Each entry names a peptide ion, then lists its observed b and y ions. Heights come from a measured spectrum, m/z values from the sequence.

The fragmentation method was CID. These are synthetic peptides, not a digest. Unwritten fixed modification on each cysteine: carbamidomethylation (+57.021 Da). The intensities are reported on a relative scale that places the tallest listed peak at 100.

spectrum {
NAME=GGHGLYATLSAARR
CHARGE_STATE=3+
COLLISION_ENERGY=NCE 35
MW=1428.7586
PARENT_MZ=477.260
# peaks
[155.069,1] [b4++]
[166.114,1] [y2++]
[175.119,6] [y1]
[237.151,1] [y4++]
[252.109,8] [b3]
[280.667,2] [y5++]
[293.143,1] [b6++]
[309.131,4] [b4]
[331.220,1] [y2]
[337.209,1] [y6++]
[387.733,2] [y7++]
[402.257,3] [y3]
[422.215,6] [b5]
[423.251,8] [y8++]
[435.727,4] [b9++]
[504.783,16] [y9++]
[550.280,1] [b12++]
[560.326,4] [y5]
[561.325,17] [y10++]
[585.278,1] [b6]
[589.836,100] [y11++]
[628.331,3] [b13++]
[656.315,3] [b7]
[658.365,3] [y12++]
[673.410,1] [y6]
[686.876,1] [y13++]
[757.363,3] [b8]
[774.458,1] [y7]
[845.495,1] [y8]
[870.447,1] [b9]
[957.479,1] [b10]
[1008.559,1] [y9]
[1028.516,1] [b11]
[1099.553,1] [b12]
[1121.643,1] [y10]
}

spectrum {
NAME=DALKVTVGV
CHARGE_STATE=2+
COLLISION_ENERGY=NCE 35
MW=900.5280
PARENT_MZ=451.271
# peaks
[175.108,47] [y2]
[187.071,45] [b2]
[274.176,23] [y3]
[300.155,48] [b3]
[301.697,1] [y6++]
[358.239,14] [y7++]
[364.221,1] [b7++]
[375.224,9] [y4]
[392.732,13] [b8++]
[393.758,5] [y8++]
[428.250,24] [b4]
[474.292,34] [y5]
[527.319,9] [b5]
[602.387,94] [y6]
[628.366,30] [b6]
[715.471,100] [y7]
[727.435,86] [b7]
[784.456,41] [b8]
[786.508,1] [y8]
}

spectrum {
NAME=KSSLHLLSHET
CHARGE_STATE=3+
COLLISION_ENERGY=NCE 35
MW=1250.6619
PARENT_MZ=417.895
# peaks
[120.066,2] [y1]
[152.087,1] [b3++]
[216.134,1] [b2]
[249.108,6] [y2]
[277.158,27] [b5++]
[293.645,1] [y5++]
[303.166,1] [b3]
[333.700,23] [b6++]
[350.187,19] [y6++]
[386.167,6] [y3]
[390.242,14] [b7++]
[416.250,1] [b4]
[418.717,1] [y7++]
[433.758,1] [b8++]
[473.199,25] [y4]
[475.259,4] [y8++]
[502.288,64] [b9++]
[518.775,17] [y9++]
[553.309,73] [b5]
[562.291,100] [y10++]
[566.809,52] [b10++]
[586.283,44] [y5]
[666.393,2] [b6]
[699.367,25] [y6]
[779.477,2] [b7]
[836.426,1] [y7]
[866.509,1] [b8]
[949.510,1] [y8]
}

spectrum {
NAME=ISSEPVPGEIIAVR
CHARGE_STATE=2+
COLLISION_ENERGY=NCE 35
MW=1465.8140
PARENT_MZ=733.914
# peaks
[274.187,1] [y2]
[288.155,1] [b3]
[345.224,4] [y3]
[379.232,1] [y7++]
[417.198,14] [b4]
[427.758,5] [y8++]
[458.309,4] [y4]
[514.251,2] [b5]
[525.819,23] [y10++]
[571.393,4] [y5]
[590.340,5] [y11++]
[613.319,29] [b6]
[633.856,9] [y12++]
[677.372,6] [y13++]
[700.435,2] [y6]
[710.372,1] [b7]
[757.457,3] [y7]
[767.393,1] [b8]
[854.509,92] [y8]
[896.436,3] [b9]
[953.578,5] [y9]
[1009.520,3] [b10]
[1050.631,100] [y10]
[1122.604,3] [b11]
[1179.673,2] [y11]
[1193.641,1] [b12]
[1266.705,4] [y12]
[1292.710,4] [b13]
[1353.737,1] [y13]
}

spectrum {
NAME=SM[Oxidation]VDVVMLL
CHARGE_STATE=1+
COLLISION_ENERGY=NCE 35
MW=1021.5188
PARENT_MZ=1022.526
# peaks
[334.143,1] [b3]
[376.226,1] [y3]
[449.170,3] [b4]
[475.295,1] [y4]
[548.238,10] [b5]
[647.307,20] [b6]
[689.390,2] [y6]
[778.347,25] [b7]
[788.459,1] [y7]
[891.431,100] [b8]
[935.494,2] [y8]
}

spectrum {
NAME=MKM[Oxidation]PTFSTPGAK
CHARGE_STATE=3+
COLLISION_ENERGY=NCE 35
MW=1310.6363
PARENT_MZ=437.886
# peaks
[138.089,1] [y3++]
[147.113,3] [y1]
[186.616,5] [y4++]
[204.093,2] [b3++]
[218.150,1] [y2]
[237.140,4] [y5++]
[252.619,1] [b4++]
[260.143,6] [b2]
[275.171,3] [y3]
[280.656,15] [y6++]
[303.143,50] [b5++]
[354.190,38] [y7++]
[372.224,55] [y4]
[376.677,56] [b6++]
[404.714,8] [y8++]
[407.178,5] [b3]
[420.193,44] [b7++]
[453.240,15] [y9++]
[470.717,15] [b8++]
[473.272,24] [y5]
[504.231,2] [b4]
[519.243,6] [b9++]
[526.758,31] [y10++]
[547.754,9] [b10++]
[560.304,85] [y6]
[583.273,6] [b11++]
[590.805,100] [y11++]
[605.279,30] [b5]
[707.372,53] [y7]
[752.347,8] [b6]
[808.420,1] [y8]
[839.379,2] [b7]
[905.473,1] [y9]
[940.427,3] [b8]
[1052.508,1] [y10]
}